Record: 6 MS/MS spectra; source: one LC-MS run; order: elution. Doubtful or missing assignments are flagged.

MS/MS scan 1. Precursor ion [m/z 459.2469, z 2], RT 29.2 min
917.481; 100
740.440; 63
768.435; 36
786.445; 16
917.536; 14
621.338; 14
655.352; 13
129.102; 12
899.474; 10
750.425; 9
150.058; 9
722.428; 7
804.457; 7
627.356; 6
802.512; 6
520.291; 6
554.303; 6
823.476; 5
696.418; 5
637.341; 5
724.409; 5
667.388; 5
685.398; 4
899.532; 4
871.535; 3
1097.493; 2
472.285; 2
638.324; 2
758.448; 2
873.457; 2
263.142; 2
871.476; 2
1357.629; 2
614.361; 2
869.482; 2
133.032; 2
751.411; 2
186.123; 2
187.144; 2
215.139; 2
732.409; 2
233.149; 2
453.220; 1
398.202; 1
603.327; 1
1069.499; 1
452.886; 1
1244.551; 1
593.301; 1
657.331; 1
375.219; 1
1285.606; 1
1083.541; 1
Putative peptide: (pyro)-QGKTRTLM (high, 99%)
PTMs: cyclisation to pyroglutamate on the N-terminus
Bond coverage: 6 of 7
Source protein: Regulator of G-protein signaling 16 (RGS16, O15492)
Location: 156-163
Taxon: Homo sapiens
Order taken from the database: Q1-G2
Matched peaks:
y1	150.058
y2	263.142
y4	520.291
y5	621.338
y6^2	375.219
b4	398.202
b5	554.303
b6	655.352
b7	768.435
y5-H2O	603.327
y6-NH3	732.409
b6-H2O	637.341
b6-NH3	638.324
b7-H2O	750.425
b7-NH3	751.411
a6	627.356
a7	740.440
precursor	917.481
int. TRTL	472.285

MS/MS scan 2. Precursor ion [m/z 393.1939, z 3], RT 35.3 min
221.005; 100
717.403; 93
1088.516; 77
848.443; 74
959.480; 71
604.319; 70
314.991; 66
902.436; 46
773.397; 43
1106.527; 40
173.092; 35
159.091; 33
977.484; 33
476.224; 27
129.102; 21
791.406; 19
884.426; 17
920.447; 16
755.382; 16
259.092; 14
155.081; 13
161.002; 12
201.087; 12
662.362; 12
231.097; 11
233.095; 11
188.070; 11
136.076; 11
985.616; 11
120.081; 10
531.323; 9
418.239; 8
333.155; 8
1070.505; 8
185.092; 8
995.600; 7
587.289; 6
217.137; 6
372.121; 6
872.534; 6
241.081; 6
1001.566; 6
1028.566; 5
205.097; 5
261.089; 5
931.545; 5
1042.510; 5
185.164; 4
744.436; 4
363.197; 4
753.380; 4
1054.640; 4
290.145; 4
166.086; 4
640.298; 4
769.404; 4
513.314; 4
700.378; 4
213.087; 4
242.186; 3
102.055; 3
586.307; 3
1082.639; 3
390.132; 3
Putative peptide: none found

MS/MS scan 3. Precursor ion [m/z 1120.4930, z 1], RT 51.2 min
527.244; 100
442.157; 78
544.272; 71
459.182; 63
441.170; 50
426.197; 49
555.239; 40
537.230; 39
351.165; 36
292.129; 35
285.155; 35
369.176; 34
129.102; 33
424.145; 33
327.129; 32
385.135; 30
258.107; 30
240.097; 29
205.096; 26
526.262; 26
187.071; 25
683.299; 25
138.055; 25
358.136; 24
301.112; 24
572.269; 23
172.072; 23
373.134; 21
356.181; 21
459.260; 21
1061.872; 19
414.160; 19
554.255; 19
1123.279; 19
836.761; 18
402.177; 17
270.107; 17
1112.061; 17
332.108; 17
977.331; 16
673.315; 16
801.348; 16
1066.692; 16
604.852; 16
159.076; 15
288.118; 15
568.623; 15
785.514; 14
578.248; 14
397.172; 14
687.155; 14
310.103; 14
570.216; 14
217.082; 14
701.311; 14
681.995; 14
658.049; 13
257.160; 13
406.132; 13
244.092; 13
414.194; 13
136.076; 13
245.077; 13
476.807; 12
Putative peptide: TGENGIEQSW (high, 98%)
PTMs: none
Bond coverage: 7 of 9
Source protein: Centrosomal protein of 85 kDa (CEP85, Q6P2H3)
Location: 155-164
Taxon: Homo sapiens
Order taken from the database: T1-G2, N4-G5
Matched peaks:
y1	205.096
y2	292.129
b2	159.076
b3	288.118
b5	459.182
b6	572.269
b7	701.311
y3-H2O	402.177
b5-H2O	441.170
b5-NH3	442.157
b6-H2O	554.255
b6-NH3	555.239
b7-H2O	683.299
a6	544.272
a7	673.315
int. NGI	285.155
int. GEN	301.112
int. GENG	358.136
int. ENGI	414.194

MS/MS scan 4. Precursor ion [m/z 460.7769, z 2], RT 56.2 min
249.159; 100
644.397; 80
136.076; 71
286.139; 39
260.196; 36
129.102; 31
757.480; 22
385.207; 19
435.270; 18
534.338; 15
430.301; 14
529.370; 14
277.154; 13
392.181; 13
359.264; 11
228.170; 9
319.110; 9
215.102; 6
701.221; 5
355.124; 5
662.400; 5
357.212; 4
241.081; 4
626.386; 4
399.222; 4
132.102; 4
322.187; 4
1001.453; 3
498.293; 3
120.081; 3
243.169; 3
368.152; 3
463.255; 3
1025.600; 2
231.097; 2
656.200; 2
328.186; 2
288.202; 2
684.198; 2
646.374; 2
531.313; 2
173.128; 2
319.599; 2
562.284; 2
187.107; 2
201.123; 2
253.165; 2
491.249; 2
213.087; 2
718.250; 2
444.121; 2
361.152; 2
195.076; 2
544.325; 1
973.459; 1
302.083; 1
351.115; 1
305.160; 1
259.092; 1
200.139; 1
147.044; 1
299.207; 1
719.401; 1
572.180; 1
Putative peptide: YIDVAVKL (high, 99%)
PTMs: none
Bond coverage: 7 of 7
Source protein: Thioredoxin domain-containing protein 16 (TXNDC16, Q9P2K2)
Location: 429-436
Taxon: Homo sapiens
Order taken from the database: none
Matched peaks:
y1	132.102
y2	260.196
y3	359.264
y4	430.301
y5	529.370
y6	644.397
y7	757.480
b2	277.154
b3	392.181
b4	491.249
b5	562.284
y2-NH3	243.169
y6-H2O	626.386
a2	249.159
a4	463.255
int. DV-CO	187.107
int. DV	215.102
int. VK	228.170
int. DVA	286.139
int. AVK	299.207
int. IDV	328.186
int. DVAV	385.207
int. IDVA	399.222
immonium Y	136.076

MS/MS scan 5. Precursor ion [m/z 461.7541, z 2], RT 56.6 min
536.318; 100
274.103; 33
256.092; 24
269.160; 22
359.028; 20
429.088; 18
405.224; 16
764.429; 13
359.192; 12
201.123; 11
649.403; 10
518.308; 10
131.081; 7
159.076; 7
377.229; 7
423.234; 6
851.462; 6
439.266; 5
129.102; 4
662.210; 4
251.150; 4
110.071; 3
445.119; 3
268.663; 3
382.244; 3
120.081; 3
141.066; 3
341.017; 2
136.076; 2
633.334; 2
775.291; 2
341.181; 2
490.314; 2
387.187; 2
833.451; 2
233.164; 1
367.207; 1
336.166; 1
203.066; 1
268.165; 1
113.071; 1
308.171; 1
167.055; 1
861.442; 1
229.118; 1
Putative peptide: ASDIPGLHL (high, 99%)
PTMs: none
Bond coverage: 7 of 8
Source protein: Golgi-specific brefeldin A-resistance guanine nucleotide exchange factor 1 (GBF1, Q92538)
Location: 639-647
Taxon: Homo sapiens
Order taken from the database: H8-L9
Matched peaks:
y2	269.160
y3	382.244
y4	439.266
y5	536.318
y5^2	268.663
y6	649.403
y7	764.429
y8	851.462
b2	159.076
b3	274.103
b4	387.187
y2-H2O	251.150
y8-H2O	833.451
b2-H2O	141.066
b3-H2O	256.092
a2	131.081
a4	359.192
int. DI-CO	201.123
int. SD	203.066
int. DI	229.118
int. IPG	268.165
int. GLH	308.171
int. PGLH	405.224
immonium H	110.071

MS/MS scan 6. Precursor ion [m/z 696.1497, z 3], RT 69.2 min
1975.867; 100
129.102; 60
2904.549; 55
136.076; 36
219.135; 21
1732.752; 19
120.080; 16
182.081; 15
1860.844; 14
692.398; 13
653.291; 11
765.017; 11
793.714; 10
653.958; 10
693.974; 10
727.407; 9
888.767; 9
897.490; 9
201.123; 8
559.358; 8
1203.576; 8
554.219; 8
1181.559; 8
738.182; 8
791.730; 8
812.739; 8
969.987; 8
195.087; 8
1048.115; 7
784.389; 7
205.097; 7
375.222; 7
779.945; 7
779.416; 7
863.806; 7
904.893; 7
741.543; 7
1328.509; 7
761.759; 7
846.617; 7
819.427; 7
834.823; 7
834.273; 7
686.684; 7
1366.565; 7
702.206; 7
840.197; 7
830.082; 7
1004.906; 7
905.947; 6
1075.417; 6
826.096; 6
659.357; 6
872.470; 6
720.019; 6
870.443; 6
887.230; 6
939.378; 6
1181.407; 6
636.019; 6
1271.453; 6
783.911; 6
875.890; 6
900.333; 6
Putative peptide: none found

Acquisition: The sample was sourced from Homo sapiens. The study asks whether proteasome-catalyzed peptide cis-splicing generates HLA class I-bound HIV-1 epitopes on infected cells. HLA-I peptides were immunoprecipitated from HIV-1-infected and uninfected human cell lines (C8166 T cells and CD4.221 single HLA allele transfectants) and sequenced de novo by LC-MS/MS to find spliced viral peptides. Recorded for this sample: strain: C8166; material: T cell line cells; treatment: uninfected; extract: HLA class I-bound peptides (W6/32 immunoprecipitation). Protease digestion: not performed. Acquisition instrument: Orbitrap Fusion Lumos.